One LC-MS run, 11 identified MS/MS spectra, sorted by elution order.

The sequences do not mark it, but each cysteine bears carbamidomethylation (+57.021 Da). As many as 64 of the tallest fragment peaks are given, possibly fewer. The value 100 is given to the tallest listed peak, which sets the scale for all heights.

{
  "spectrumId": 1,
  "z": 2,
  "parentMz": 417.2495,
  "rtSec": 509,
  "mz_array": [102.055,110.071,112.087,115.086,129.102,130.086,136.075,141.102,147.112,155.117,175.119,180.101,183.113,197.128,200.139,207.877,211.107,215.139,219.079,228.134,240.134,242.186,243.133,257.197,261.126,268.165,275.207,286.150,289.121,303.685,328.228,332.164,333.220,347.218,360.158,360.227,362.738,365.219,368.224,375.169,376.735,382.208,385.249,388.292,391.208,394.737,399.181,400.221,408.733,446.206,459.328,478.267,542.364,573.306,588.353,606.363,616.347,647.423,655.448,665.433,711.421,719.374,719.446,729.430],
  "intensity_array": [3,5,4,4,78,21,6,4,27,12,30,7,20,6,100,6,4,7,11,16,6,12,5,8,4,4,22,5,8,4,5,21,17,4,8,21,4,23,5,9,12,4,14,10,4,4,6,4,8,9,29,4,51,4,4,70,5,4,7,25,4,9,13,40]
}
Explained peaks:
y1-H2O 129.102
y1-NH3 130.086
y1 147.112
a2 200.139
b2-NH3 211.107
int M[Oxidation]A 219.079
b2 228.134
int LK 242.186
y2-H2O 257.197
int LM[Oxidation] 261.126
y2 275.207
y5++ 303.685
y6-CH4SO++ 328.228
int LM[Oxidation]A 332.164
y6++ 360.227
b3 375.169
b4-CH4SO 382.208
parent-CH4SO++ 385.249
y3 388.292
parent-NH3++ 408.733
b4 446.206
y4 459.328
y5-CH4SO 542.364
y5 606.363
y6-CH4SO 655.448
y6 719.446
Possible identities:
#1 NLM[Oxidation]ALKK (high, 99%)
Modified residues: oxidation on M3; Matched intensity: 64%; Source protein: Palmitoyl-protein thioesterase 1 (PPT1, P50897); Organism: Homo sapiens

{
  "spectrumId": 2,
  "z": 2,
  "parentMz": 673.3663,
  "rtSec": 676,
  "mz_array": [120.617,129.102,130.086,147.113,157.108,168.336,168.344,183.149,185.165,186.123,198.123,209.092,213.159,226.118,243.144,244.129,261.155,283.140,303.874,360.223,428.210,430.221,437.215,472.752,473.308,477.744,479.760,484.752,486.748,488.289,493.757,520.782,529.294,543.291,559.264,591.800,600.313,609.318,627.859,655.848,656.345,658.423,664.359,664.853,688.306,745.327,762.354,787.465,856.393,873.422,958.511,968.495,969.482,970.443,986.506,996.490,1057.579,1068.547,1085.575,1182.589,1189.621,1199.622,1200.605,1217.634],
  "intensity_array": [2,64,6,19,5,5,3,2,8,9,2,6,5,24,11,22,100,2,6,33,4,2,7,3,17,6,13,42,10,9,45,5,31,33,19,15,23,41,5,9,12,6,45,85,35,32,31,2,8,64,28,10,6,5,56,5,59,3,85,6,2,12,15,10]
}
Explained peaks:
y1-H2O 129.102
y1-NH3 130.086
y1 147.113
int LV-CO 185.165
int GK 186.123
int LV 213.159
y2-H2O 243.144
y2-NH3 244.129
y2 261.155
y3 360.223
b7-H2O++ 428.210
b3 430.221
b7++ 437.215
y4 473.308
b8-H2O++ 484.752
b8++ 493.757
b9++ 543.291
b4 559.264
b10-NH3++ 591.800
b10++ 600.313
y6 658.423
parent-H2O++ 664.359
parent-NH3++ 664.853
b5 688.306
b6 745.327
y7 787.465
b7-NH3 856.393
b7 873.422
a8 958.511
b8-H2O 968.495
b8-NH3 969.482
b8 986.506
a9 1057.579
b9-NH3 1068.547
b9 1085.575
b10-NH3 1182.589
y10 1189.621
b10 1199.622
Possible identities:
#1 RCLEEGKLVNK (high, 99%)
Modified residues: only the fixed ones; Matched intensity: 79%; Source protein: NADH dehydrogenase [ubiquinone] 1 alpha subcomplex subunit 8 (NDUFA8, P51970); Organism: Homo sapiens

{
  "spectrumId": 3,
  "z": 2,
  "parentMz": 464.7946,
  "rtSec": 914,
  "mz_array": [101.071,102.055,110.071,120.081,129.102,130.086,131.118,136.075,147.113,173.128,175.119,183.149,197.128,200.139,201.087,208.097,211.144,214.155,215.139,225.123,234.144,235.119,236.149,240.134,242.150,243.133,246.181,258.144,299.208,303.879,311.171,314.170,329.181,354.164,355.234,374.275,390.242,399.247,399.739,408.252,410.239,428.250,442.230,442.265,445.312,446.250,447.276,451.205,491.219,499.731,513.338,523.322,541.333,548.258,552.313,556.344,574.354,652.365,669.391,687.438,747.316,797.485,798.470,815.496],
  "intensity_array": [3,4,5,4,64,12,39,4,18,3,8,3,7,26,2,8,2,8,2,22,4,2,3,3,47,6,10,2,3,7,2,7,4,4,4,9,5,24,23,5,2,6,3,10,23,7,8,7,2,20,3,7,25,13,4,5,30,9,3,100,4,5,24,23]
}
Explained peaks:
Imm-Q 101.071
Imm-E 102.055
y1-H2O 129.102
y1-NH3 130.086
y1 147.113
int AK 200.139
int EA 201.087
a2 214.155
int LE-CO 215.139
b2-NH3 225.123
b2 242.150
int LE 243.133
y2 246.181
int AKV 299.208
int EAK-H2O 311.171
int LEA 314.170
int EAK 329.181
b3 355.234
y3 374.275
y7-H2O++ 399.247
y7-NH3++ 399.739
y7++ 408.252
int EAKV 428.250
int QLEA 442.230
int LEAK 442.265
y4 445.312
y5-H2O 556.344
y5 574.354
y6 687.438
y7-H2O 797.485
y7-NH3 798.470
y7 815.496
Possible identities:
#1 IQLEAKVK (high, 99%)
Modified residues: none; Matched intensity: 70%

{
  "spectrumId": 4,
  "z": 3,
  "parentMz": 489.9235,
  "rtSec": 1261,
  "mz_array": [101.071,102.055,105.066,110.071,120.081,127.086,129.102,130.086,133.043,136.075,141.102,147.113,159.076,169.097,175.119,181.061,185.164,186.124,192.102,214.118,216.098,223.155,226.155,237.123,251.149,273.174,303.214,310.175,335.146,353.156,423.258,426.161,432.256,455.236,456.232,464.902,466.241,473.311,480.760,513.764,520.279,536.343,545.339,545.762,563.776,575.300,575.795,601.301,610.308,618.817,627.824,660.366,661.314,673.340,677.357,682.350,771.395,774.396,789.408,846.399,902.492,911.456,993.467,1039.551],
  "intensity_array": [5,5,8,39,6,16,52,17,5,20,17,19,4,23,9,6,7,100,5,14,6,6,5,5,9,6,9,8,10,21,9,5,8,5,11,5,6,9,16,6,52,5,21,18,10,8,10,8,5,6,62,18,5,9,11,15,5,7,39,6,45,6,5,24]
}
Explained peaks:
Imm-Q 101.071
Imm-E 102.055
Imm-H 110.071
y1-H2O 129.102
y1-NH3 130.086
y1 147.113
a2 186.124
b2 214.118
int SQ 216.098
int HL-CO 223.155
int HL 251.149
y4++ 273.174
y2 303.214
int SQH-H2O 335.146
int SQH 353.156
y3 432.256
int SQHL 466.241
y8++ 520.279
y4 545.339
y9-H2O++ 575.300
y9-NH3++ 575.795
y10-H2O++ 618.817
y10++ 627.824
y5 660.366
y11++ 677.357
y6-H2O 771.395
y6 789.408
y7 902.492
y8 1039.551
Possible identities:
#1 NVSQHLEDLERK (high, 99%)
Modified residues: none; Matched intensity: 67%; Source protein: Utrophin (UTRN, P46939); Organism: Homo sapiens

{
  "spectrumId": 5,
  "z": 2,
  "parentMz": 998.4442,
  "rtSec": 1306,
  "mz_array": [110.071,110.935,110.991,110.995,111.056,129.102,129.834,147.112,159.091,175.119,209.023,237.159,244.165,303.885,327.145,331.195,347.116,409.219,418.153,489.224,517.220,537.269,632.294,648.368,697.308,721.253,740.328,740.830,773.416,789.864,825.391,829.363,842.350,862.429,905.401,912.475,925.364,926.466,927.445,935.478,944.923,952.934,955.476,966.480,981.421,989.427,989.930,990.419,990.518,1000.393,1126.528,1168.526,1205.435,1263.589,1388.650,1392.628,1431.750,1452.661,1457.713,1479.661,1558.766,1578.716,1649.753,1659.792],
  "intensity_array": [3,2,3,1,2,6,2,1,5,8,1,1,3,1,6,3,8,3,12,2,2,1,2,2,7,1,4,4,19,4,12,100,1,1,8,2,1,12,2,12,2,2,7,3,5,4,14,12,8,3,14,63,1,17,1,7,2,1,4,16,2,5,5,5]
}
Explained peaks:
Imm-H 110.071
Imm-W 159.091
y1 175.119
b2 347.116
y3 409.219
b3 418.153
a4 489.224
b4 517.220
y4 537.269
y10++ 632.294
y5 697.308
y12++ 740.328
y12++ M+1 740.830
y13++ 789.864
y6 825.391
y15++ 905.401
parent-H2O++ 989.427
parent-NH3++ 989.930
y9 1126.528
y10 1263.589
y11 1392.628
y12 1479.661
y13 1578.716
y14 1649.753
Possible identities:
#1 WCAVSEHEATKCQSFR (high, 99%)
Modified residues: only the fixed ones; Matched intensity: 35%; Source protein: Serotransferrin (TF, P02787); Organism: Homo sapiens

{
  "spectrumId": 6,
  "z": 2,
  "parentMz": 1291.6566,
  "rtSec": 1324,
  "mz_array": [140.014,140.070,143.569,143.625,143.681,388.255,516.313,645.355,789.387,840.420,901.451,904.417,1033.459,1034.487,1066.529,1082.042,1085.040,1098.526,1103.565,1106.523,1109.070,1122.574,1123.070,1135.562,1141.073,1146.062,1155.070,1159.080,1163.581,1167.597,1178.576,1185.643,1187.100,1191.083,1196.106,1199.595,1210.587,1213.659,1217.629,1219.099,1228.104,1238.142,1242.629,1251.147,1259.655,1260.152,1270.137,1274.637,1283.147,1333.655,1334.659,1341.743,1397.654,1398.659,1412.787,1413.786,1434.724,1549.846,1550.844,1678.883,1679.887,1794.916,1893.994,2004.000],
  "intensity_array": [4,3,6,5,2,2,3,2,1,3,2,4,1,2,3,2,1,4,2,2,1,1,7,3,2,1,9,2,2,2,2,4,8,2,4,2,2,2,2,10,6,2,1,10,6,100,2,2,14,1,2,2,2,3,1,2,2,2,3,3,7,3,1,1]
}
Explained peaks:
y3 388.255
y4 516.313
y5 645.355
b7 789.387
b8-CH4SO 840.420
b8 904.417
b9 1033.459
b10-CH4SO 1106.523
b20-NH3++ 1146.062
y10 1185.643
parent-CH4SO++ 1259.655
parent-NH3++ 1283.147
b12-CH4SO 1333.655
b12-CH4SO M+1 1334.659
y11 1341.743
b12 1397.654
b12 M+1 1398.659
y12 1412.787
y12 M+1 1413.786
y13 1549.846
y13 M+1 1550.844
y14 1678.883
y14 M+1 1679.887
y17-NH3 2004.000
Possible identities:
#1 GKQTM[Oxidation]QVDEHARPQTTLEQLQK (fairly high, 90%)
Modified residues: oxidation on M5; Matched intensity: 24%; Source protein: 3-ketoacyl-CoA thiolase, mitochondrial (ACAA2, P42765); Organism: Homo sapiens

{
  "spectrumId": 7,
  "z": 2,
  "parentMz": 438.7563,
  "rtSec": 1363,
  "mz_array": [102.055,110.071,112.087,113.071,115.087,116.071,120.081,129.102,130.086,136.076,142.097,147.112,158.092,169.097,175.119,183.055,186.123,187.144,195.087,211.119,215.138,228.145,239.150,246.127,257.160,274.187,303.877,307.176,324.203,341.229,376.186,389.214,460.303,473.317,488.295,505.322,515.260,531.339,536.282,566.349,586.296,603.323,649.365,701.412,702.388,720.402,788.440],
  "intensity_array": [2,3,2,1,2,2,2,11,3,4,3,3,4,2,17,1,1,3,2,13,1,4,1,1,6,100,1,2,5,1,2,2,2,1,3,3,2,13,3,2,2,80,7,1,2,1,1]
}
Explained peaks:
Imm-R-NH3 112.087
Imm-F 120.081
y1-NH3 158.092
y1 175.119
b2-NH3 211.119
b2 228.145
y2-NH3 257.160
y2 274.187
b3-NH3 324.203
b3 341.229
int LFD 376.186
y3 389.214
a4 460.303
b4 488.295
y4 536.282
b5-NH3 586.296
b5 603.323
y5 649.365
b6 702.388
y6-NH3 788.440
Possible identities:
#1 ARLFDVR (high, 99%)
Modified residues: none; Matched intensity: 78%; Source protein: Thiosulfate:glutathione sulfurtransferase (TSTD1, Q8NFU3); Organism: Homo sapiens

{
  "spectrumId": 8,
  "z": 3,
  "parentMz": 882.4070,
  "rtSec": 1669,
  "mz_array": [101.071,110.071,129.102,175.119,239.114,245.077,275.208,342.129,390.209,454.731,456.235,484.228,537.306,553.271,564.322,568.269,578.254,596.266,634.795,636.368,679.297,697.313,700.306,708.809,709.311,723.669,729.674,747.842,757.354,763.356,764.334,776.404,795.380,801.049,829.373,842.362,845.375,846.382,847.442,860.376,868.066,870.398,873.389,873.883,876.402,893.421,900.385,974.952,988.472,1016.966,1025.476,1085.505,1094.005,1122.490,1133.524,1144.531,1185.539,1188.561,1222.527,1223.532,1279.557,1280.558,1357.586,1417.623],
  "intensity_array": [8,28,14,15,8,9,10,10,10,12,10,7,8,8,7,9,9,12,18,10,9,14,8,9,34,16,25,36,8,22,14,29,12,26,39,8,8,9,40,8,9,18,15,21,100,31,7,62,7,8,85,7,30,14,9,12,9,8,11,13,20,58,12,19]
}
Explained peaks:
Imm-H 110.071
y1 175.119
int TH 239.114
b2 245.077
y6++ 390.209
y7++ 454.731
a5 568.269
b5-H2O 578.254
b5 596.266
y11++ 634.795
b6-H2O 679.297
b6 697.313
b12-NH3++ 709.311
y13++ 747.842
y19+++ 763.356
y20+++ 801.049
y14++ 829.373
b7-H2O 842.362
b7 860.376
parent-H2O+++ 876.402
y15++ 893.421
y16++ 974.952
b8 988.472
y17-NH3++ 1016.966
y17++ 1025.476
y18++ 1094.005
b9-H2O 1133.524
y19++ 1144.531
b12-NH3 1417.623
Possible identities:
#1 EDITHTYKYPEGSSEEREAFTR (high, 99%)
Modified residues: none; Matched intensity: 58%; Source protein: Protein-glutamine gamma-glutamyltransferase 2 (TGM2, P21980); Organism: Homo sapiens

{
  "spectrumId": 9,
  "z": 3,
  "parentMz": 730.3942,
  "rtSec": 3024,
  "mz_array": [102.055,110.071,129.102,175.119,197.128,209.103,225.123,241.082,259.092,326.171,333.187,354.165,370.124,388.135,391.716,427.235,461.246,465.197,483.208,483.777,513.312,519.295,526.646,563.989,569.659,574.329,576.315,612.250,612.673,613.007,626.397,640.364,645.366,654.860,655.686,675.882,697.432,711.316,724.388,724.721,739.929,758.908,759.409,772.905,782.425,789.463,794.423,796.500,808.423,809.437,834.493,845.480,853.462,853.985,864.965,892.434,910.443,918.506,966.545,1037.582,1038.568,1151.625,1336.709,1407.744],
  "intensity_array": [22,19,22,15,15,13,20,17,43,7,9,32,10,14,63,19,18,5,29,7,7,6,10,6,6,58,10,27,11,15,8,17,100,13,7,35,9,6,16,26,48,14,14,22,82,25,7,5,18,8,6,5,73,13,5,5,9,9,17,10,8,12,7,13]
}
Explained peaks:
Imm-E 102.055
Imm-H 110.071
y1 175.119
a2 197.128
int AH 209.103
b2 225.123
int EE-H2O 241.082
int EE 259.092
a3 326.171
y3 333.187
b3 354.165
int EEE-H2O 370.124
int EEE 388.135
y7++ 391.716
y8++ 427.235
y4 461.246
b4-H2O 465.197
b4 483.208
y9++ 483.777
y10++ 519.295
y5 574.329
y11++ 576.315
b5 612.250
y17+++ 612.673
y17+++ M+1 613.007
y12++ 640.364
y6 645.366
y18+++ 655.686
y13++ 675.882
b6 711.316
parent-H2O+++ 724.388
parent-NH3+++ 724.721
y14++ 739.929
b14++ 772.905
y7 782.425
y15++ 789.463
b15++ 808.423
y8 853.462
y16++ 853.985
b16++ 864.965
b8-H2O 892.434
b8 910.443
y17++ 918.506
y9 966.545
y10 1037.582
y11 1151.625
b12 1336.709
b13 1407.744
Possible identities:
#1 [Gln->pyro-Glu]-QLEEEVKAKNALAHALQSAR (high, 99%)
Modified residues: cyclisation to pyroglutamate on the N-terminus; Matched intensity: 88%; Source protein: Myosin-7 (MYH7, P12883); Organism: Homo sapiens

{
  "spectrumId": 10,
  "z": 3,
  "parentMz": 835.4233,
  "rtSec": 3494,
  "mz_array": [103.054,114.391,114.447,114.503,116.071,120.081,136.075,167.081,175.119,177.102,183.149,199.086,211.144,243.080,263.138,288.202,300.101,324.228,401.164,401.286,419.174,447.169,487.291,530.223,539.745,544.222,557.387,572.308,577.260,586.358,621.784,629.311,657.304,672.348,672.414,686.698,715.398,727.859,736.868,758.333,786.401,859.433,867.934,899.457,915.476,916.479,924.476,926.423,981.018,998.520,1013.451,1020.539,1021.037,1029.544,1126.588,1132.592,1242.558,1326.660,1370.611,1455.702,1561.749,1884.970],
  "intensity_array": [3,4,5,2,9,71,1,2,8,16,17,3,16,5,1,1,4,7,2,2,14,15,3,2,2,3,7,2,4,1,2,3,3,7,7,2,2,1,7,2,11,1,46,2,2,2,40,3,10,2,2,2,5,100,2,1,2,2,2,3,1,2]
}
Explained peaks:
Imm-F 120.081
Imm-Y 136.075
y1 175.119
int PL-CO 183.149
int PL 211.144
b2 243.080
int YV 263.138
y2 288.202
b3 300.101
int PLI 324.228
y3 401.286
a4 419.174
b4 447.169
int PLIY 487.291
b5 544.222
y4 557.387
y9++ 572.308
int PLIYV 586.358
a6 629.311
b6 657.304
y11++ 672.348
y5 672.414
int PLIYVE 715.398
y12-H2O++ 727.859
y12++ 736.868
y13++ 786.401
y14++ 867.934
y7-NH3 899.457
y15-H2O++ 915.476
y7 916.479
y15++ 924.476
y16++ 981.018
y8-NH3 998.520
y17-H2O++ 1020.539
y17-NH3++ 1021.037
y17++ 1029.544
y9-NH3 1126.588
y11-NH3 1326.660
y12-NH3 1455.702
Possible identities:
#1 [Gln->pyro-Glu]-QMGFPLIYVEAEQVEDDRLLR (high, 99%)
Modified residues: cyclisation to pyroglutamate on the N-terminus; Matched intensity: 85%; Source protein: Puromycin-sensitive aminopeptidase (NPEPPS, P55786); Organism: Homo sapiens

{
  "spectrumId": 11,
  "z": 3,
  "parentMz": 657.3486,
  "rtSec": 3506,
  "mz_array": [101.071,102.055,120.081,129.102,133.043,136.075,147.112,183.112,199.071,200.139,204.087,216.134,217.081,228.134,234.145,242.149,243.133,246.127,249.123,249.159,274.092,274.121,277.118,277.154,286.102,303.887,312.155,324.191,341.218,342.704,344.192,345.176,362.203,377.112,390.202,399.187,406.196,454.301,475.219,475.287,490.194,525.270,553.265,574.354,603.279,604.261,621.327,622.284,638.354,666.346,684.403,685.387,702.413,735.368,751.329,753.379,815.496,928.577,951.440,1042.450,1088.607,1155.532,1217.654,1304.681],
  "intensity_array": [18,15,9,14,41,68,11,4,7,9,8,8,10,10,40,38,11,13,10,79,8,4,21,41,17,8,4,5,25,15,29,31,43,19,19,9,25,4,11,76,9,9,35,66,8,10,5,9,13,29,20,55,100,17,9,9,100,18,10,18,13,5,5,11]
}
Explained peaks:
Imm-Q 101.071
Imm-E 102.055
Imm-F 120.081
y1-H2O 129.102
Imm-C(cam) 133.043
Imm-Y 136.075
y1 147.112
int SE-H2O 199.071
int QV-CO 200.139
y2-H2O 216.134
int SE 217.081
int QV 228.134
y2 234.145
int IQ 242.149
int LE 243.133
int CI-CO 246.127
int EF-CO 249.123
a2 249.159
int CI 274.121
int EF 277.118
b2 277.154
int IQV 341.218
y6-H2O++ 342.704
y3-H2O 344.192
y3-NH3 345.176
y3 362.203
int SEC 377.112
int LEF 390.202
b3 406.196
int IIQV 454.301
y4 475.287
int ISEC 490.194
a4 525.270
b4 553.265
y5 574.354
a5 638.354
b5 666.346
y6-H2O 684.403
y6-NH3 685.387
y6 702.413
b6-H2O 735.368
b6 753.379
y7 815.496
y8 928.577
b8 1042.450
y9 1088.607
b9 1155.532
y10 1217.654
y11 1304.681
Possible identities:
#1 YLEFISECIIQVLQSK (high, 99%)
Modified residues: only the fixed ones; Matched intensity: 91%; Source protein: Myoglobin (MB, P02144); Organism: Homo sapiens

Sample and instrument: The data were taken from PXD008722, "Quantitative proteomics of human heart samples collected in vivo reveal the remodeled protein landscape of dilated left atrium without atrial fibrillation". This sample is of Homo sapiens origin. Sample conditions: material: right atrium biopsy; clinical group: mitral valve regurgitation; fraction: 9. The digesting enzyme was trypsin. Acquisition details: instrument Q Exactive, fragmentation HCD.